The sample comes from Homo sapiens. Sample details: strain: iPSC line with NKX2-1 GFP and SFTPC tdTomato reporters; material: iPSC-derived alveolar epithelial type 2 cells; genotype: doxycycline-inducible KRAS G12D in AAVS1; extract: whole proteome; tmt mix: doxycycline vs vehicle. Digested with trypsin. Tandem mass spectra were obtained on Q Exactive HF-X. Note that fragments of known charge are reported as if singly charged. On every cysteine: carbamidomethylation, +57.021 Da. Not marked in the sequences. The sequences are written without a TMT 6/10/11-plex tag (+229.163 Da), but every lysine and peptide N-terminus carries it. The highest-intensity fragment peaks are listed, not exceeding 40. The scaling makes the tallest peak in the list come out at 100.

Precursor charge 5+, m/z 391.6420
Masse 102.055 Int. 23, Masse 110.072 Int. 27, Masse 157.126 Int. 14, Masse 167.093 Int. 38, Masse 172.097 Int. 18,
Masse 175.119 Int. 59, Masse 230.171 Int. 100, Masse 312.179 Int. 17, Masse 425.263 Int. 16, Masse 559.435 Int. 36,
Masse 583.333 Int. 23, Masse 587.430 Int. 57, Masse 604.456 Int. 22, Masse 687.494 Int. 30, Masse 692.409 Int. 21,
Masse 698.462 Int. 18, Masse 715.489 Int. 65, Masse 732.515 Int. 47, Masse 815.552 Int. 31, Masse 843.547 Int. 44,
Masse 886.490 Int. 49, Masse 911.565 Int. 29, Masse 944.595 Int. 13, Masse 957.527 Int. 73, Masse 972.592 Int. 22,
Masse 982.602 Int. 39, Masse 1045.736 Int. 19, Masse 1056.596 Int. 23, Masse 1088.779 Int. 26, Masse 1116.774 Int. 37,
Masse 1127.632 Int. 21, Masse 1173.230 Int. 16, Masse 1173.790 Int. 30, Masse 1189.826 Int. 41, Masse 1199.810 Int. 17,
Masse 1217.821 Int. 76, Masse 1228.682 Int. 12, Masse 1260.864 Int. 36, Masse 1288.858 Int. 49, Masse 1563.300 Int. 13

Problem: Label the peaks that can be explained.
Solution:
175.119  y1 +R
312.179  y2 +H
425.263  y3 +L
911.565  y5 +EK
982.602  y6 +A
587.430  b1 +K
715.489  b2 +Q
843.547  b3 +Q
972.592  b4 +E
698.462  b2-NH3
559.435  a1
687.494  a2
815.552  a3
944.595  a4
102.055  Imm-E
110.072  Imm-H
230.171  cleaved tag

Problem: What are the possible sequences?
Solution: KQQEAEKLHR (confidence 99%)

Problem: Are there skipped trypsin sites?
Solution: Uncut after K1 and K7; total 2.

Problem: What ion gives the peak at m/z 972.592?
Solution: Assignment for m/z 972.592: b4, i.e. the first 4 residues (KQQE), charge 1+.

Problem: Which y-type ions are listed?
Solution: y1, y2, y3, y5 and y6.